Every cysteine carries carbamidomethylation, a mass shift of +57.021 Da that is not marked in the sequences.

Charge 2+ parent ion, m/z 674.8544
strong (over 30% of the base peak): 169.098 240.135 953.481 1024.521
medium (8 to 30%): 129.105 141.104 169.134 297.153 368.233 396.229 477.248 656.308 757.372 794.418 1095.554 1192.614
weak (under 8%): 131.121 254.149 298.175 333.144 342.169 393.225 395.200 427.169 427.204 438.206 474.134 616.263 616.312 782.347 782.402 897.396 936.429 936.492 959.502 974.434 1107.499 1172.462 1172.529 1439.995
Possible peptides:
1. GVPAAPVTNFYGR (prob. 99%)
Modifications: none
Chemical formula: C62H93N17O17
Protein's organism: Cicer arietinum
Measured neutral mass: 1347.694 Da
Order not shown by the fragments: G1-V2, P6-V7, N9-F10, Y11-R13
Peak identities:
int(PA-CO)	141.104
int(PA)	169.098
int(PAA)	240.135
b(3)	254.149
int(PVT)	298.175
y(3)	395.200
b(5)	396.229
y(8)++	477.248
y(5)	656.308
y(6)	757.372
b(10)-H2O	936.492
y(8)	953.481
y(9)	1024.521
y(10)	1095.554
y(11)	1192.614

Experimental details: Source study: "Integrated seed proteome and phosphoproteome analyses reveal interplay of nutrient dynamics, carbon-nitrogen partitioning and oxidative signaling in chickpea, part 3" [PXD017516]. Sample origin: Cicer arietinum. The proteins were cleaved with trypsin. The instrument used was TripleTOF 6600.